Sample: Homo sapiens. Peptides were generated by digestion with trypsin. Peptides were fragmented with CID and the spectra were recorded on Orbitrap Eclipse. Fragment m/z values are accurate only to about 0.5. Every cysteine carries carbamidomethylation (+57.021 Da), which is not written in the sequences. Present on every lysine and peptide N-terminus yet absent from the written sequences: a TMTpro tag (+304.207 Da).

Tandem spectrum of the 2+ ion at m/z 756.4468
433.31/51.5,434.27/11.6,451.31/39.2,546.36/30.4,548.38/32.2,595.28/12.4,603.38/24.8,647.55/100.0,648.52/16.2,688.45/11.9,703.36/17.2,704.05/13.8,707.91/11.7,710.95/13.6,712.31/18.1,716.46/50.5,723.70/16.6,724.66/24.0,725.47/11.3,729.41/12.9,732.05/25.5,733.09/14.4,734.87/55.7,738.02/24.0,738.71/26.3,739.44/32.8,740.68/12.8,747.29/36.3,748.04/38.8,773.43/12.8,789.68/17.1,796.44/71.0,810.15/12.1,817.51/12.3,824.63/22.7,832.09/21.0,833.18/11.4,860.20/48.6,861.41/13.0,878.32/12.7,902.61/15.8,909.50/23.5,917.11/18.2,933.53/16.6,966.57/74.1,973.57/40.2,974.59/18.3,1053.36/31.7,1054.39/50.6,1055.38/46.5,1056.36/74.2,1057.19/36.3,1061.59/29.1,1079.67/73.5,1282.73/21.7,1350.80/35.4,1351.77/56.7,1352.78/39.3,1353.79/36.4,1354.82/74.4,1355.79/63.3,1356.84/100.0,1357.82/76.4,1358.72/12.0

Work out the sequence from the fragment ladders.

In neutral form, the 2+ precursor at m/z 756.4468 has a mass of 1510.879 Da.

y-ion ladder, read starting at the C-terminus, from H2O plus a proton (19.018):
y1 451.31: +432.29 = K(+304.21)
y3 739.44: +288.13 = a gap consistent with C(+57.02) + Q
y4 796.44: +57.00 = G
y5 909.50: +113.06 = L/I
y6 966.57: +57.07 = G
y7 1079.67: +113.10 = L/I
Last y -> MH+ (whole peptide): 432.22 = Q with the terminal +304.21

b ladder, starting at 1.007 for a proton, read from the N-terminus:
b1 433.31: +432.30 = Q with the terminal +304.21
b2 546.36: +113.05 = L/I
b3 603.38: +57.02 = G
b4 716.46: +113.08 = L/I
b5 773.43: +56.97 = G
b6 933.53: +160.10 = C(+57.02)
b7 1061.59: +128.06 = Q
From the last b ion up to MH+ less water: 432.29 = K(+304.21)

The matching sequence is QLGLGCQK, which has a calculated mass of 1510.879 Da. Telling L from I takes more than these masses.

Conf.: confident, 99%
Fragment annotation: 433.31 b1, 434.27 b1 13C, 451.31 y1, 546.36 b2, 603.38 b3, 688.45 a4, 716.46 b4, 739.44 y3, 747.29 precursor-H2O 2+, 773.43 b5, 796.44 y4, 909.50 y5, 933.53 b6, 966.57 y6, 1061.59 b7, 1079.67 y7